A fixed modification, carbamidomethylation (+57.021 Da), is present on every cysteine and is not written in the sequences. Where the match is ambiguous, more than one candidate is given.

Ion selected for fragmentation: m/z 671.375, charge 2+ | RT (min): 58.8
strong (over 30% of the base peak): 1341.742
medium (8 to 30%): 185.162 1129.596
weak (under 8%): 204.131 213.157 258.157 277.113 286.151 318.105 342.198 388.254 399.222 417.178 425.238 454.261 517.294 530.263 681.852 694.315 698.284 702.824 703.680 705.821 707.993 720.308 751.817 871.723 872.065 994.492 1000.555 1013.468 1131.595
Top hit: VIEGMPVVEAIGK
Confidence: firm
PTMs: none; Intensity explained: 82%; Bond coverage: 7 of 12; Precursor neutral mass: 1340.735 Da; Stretches of unproven order: V1-I2, P6-V8, A10-I11, G12-K13
Peak identities: a(2) at 185.162 | y(2) at 204.131 | b(2) at 213.157 | b(3) at 342.198 | y(4) at 388.254 | b(4) at 399.222 | PVVE internal at 425.238 | y(5) at 517.294 | b(5) at 530.263 | y(10) at 1000.555 | y(11) at 1129.596 | prec at 1341.742

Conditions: Organism: Cuniculiplasma divulgatum. Conditions of this sample: strain: S5 (JCM 30642T); material: cells; medium: modified DSMZ medium 88. Proteolysis: trypsin.